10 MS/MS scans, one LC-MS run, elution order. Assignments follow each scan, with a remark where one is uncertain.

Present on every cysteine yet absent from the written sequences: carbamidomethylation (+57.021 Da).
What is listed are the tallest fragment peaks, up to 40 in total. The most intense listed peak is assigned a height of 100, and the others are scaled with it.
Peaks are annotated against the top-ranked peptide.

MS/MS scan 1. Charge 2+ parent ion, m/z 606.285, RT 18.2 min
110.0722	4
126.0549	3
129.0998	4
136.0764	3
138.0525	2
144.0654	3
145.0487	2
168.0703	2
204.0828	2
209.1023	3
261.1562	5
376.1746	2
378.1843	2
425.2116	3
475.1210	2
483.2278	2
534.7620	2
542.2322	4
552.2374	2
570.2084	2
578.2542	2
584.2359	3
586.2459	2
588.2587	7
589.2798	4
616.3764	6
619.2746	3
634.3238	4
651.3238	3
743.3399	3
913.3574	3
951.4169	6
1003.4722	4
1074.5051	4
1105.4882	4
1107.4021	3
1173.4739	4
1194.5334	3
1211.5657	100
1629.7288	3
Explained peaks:
110.0722,H immonium
209.1023,b2
261.1562,y2
552.2374,b5
951.4169,b9
1003.4722,y9
1074.5051,y10
1211.5657,p
ID: HADDIVQGDNK - 90%
Modified residues: none; Formula: C49H78N16O20; Calculated mass: 1210.5578 Da; Explained intensity: 57%; Observed mass: 1210.555 Da; Stretches of unproven order: D3-I5, V6-D9, N10-K11

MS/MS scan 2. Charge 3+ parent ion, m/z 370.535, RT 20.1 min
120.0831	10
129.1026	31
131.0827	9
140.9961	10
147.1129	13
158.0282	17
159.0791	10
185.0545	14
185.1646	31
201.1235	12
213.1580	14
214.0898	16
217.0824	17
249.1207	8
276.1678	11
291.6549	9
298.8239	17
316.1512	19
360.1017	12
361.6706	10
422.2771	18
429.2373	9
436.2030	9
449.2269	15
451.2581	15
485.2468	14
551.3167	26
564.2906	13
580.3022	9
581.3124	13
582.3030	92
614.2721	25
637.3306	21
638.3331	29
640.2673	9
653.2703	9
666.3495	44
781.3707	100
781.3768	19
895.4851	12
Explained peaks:
129.1026,y1-H2O
147.1129,y1
185.1646,a2
213.1580,b2
291.6549,y6^2+
316.1512,VTD internal
429.2373,b4
449.2269,y9^2+
485.2468,y5
564.2906,y6-H2O
582.3030,y6
ID: IVTDVPSGGHK - 80%
Observed mass: 1108.583 Da

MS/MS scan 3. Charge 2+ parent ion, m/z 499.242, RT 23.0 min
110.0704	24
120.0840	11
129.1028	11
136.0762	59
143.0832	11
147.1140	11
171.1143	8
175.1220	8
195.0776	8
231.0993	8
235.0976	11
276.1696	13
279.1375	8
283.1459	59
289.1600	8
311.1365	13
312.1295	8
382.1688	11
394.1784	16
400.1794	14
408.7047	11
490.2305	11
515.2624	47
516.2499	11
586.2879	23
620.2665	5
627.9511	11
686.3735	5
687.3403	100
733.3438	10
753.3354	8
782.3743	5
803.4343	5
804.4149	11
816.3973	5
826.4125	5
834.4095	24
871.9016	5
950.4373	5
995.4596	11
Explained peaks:
136.0762,Y immonium
175.1220,y1
283.1459,a2
289.1600,y2
311.1365,b2
394.1784,b3-H2O
408.7047,y7-H2O^2+
490.2305,p-H2O^2+
515.2624,y4
586.2879,y5
687.3403,y6
816.3973,y7-H2O
834.4095,y7
ID: YFTAPENR - 95%
Modified residues: none; Formula: C45H64N12O14; Calculated mass: 996.4665 Da; Explained intensity: 61%; Observed mass: 996.469 Da; Stretches of unproven order: P5-E6

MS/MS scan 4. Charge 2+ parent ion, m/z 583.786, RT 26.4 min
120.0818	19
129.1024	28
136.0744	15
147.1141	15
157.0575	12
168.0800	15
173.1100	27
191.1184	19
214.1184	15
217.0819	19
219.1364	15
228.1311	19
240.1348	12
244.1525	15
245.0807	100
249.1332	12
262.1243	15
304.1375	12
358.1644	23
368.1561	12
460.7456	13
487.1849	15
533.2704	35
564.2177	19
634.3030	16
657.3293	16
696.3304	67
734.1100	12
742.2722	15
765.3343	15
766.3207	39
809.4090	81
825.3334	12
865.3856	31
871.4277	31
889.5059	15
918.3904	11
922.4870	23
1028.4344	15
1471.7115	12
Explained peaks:
136.0744,Y immonium
217.0819,a2
245.0807,b2
358.1644,b3
533.2704,y4
634.3030,b5
696.3304,y5
809.4090,y6
922.4870,y7
ID: DEILYQETR - 60%
Observed mass: 1165.557 Da

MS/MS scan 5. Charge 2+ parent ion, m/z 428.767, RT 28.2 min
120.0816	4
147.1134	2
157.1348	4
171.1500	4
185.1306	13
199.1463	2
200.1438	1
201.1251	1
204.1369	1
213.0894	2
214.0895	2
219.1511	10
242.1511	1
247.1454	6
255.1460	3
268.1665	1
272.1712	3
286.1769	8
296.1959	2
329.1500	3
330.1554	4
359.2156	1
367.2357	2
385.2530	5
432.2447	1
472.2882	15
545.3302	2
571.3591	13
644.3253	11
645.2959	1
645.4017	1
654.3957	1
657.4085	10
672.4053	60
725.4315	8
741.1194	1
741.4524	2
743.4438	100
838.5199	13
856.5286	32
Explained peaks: no assignments
ID: no reliable match
Observed mass: 855.519 Da

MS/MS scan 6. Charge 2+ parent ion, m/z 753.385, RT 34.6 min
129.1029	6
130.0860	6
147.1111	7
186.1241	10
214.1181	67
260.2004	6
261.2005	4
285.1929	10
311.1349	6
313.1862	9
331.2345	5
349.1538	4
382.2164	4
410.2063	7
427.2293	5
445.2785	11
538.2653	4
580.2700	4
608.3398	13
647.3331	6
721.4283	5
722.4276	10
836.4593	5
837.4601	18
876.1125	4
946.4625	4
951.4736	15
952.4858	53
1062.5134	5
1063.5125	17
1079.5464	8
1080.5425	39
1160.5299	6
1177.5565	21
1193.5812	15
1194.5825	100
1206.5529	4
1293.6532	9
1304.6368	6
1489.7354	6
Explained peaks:
129.1029,y1-H2O
130.0860,y1-NH3
147.1111,y1
186.1241,a3
214.1181,b3
260.2004,y2
285.1929,a4
313.1862,b4
331.2345,y3
349.1538,YNA internal
410.2063,b5-NH3
427.2293,b5
445.2785,y4
538.2653,b6-NH3
608.3398,y5
721.4283,y6
836.4593,y7
951.4736,y8
1062.5134,y9-NH3
1079.5464,y9
1193.5812,y10
ID: GGVVNQDDLYNALK - 99%
Modified residues: none; Formula: C65H104N18O23; Calculated mass: 1504.7522 Da; Explained intensity: 41%; Observed mass: 1504.755 Da; Stretches of unproven order: G1-V3

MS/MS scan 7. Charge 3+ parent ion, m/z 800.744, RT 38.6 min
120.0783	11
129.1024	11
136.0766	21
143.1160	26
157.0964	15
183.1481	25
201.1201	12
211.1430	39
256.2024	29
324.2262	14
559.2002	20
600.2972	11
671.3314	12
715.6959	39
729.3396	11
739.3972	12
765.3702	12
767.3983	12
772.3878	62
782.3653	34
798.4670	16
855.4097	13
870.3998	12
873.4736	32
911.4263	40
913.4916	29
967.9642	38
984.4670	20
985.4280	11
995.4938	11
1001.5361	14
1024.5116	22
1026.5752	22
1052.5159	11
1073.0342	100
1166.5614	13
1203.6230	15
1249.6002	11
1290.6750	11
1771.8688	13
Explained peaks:
129.1024,a2
157.0964,b2
324.2262,PLL internal
715.6959,y20^3+
873.4736,y8
911.4263,y17^2+
967.9642,y18^2+
1001.5361,y9
1024.5116,y19^2+
1073.0342,y20^2+
1203.6230,y11
1290.6750,y12
ID: GVVPLLGTDEESTTQGLDDLGKR - 90%
Modified residues: none; Formula: C101H170N28O39; Calculated mass: 2399.2180 Da; Explained intensity: 40%; Observed mass: 2399.210 Da; Stretches of unproven order: G1-V2, G7-E11, G16-R23

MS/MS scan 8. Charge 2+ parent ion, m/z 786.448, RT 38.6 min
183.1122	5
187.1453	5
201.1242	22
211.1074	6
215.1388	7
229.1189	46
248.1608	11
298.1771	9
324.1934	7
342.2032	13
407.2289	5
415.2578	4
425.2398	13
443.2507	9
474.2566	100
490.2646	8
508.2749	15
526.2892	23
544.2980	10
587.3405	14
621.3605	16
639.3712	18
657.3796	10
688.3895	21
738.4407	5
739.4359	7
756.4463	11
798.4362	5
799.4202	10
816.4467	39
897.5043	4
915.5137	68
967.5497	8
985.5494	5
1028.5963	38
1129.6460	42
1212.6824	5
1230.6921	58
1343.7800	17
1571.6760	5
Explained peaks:
201.1242,a2
211.1074,b2-H2O
229.1189,b2
324.1934,b3-H2O
342.2032,b3
415.2578,a4
425.2398,b4-H2O
443.2507,b4
1129.6460,y10
1212.6824,y11-H2O
1230.6921,y11
1343.7800,y12
ID: DLITILEKTVSPDK - 60%
Observed mass: 1570.881 Da

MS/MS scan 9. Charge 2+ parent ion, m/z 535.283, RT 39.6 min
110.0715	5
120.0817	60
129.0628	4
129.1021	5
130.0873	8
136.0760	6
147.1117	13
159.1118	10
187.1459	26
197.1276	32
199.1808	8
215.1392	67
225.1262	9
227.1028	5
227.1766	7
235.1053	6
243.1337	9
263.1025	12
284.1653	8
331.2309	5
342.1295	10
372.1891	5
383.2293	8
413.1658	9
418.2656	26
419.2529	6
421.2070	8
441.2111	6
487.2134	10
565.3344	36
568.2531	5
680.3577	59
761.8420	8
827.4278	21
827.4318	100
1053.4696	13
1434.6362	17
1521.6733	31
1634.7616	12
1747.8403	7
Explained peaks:
120.0817,F immonium
129.1021,y1-H2O
130.0873,y1-NH3
147.1117,y1
215.1392,a2
225.1262,b2-H2O
235.1053,FS internal
243.1337,b2
263.1025,FD internal
331.2309,y3
372.1891,b3-H2O
418.2656,y4
487.2134,b4-H2O
565.3344,y5
680.3577,y6
827.4278,y7
ID: EIFDFSAIK - 99%
Modified residues: none; Formula: C51H76N10O15; Calculated mass: 1068.5492 Da; Explained intensity: 50%; Observed mass: 1068.551 Da; Stretches of unproven order: E1-I2, A7-I8

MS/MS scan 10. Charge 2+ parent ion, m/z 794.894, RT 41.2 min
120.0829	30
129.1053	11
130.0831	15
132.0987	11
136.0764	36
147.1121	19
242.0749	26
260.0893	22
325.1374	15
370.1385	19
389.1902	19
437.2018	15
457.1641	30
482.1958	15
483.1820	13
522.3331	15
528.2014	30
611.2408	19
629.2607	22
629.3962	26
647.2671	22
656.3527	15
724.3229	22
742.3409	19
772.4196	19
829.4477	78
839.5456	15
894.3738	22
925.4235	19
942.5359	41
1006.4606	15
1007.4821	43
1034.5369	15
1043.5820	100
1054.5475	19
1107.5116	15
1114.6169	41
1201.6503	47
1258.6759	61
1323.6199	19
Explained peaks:
136.0764,Y immonium
147.1121,y1
242.0749,b3-H2O
260.0893,b3
370.1385,b5-H2O
457.1641,b6-H2O
522.3331,y4
528.2014,b7-H2O
629.2607,b8-H2O
647.2671,b8
656.3527,y13-H2O^2+
742.3409,b9-H2O
772.4196,y6
829.4477,y7
942.5359,y8
1043.5820,y9
1114.6169,y10
1201.6503,y11
1258.6759,y12
ID: DGSAGSATIGYSYLVK - 99%
Modified residues: none; Formula: C70H109N17O25; Calculated mass: 1587.7781 Da; Explained intensity: 63%; Observed mass: 1587.773 Da; Stretches of unproven order: D1-S3, Y11-S12, Y13-V15

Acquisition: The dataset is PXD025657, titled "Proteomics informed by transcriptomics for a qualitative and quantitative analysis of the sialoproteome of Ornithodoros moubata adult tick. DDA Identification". Taxonomy: Ornithodoros moubata. Saliva of adult Ornithodoros moubata ticks was analysed separately for females and males to characterise the salivary proteome. Three biological replicate saliva pools per sex were run by label-free DDA LC-MS/MS. The sample: material: saliva; time: adult. Proteins were digested with trypsin. Acquired on TripleTOF 6600.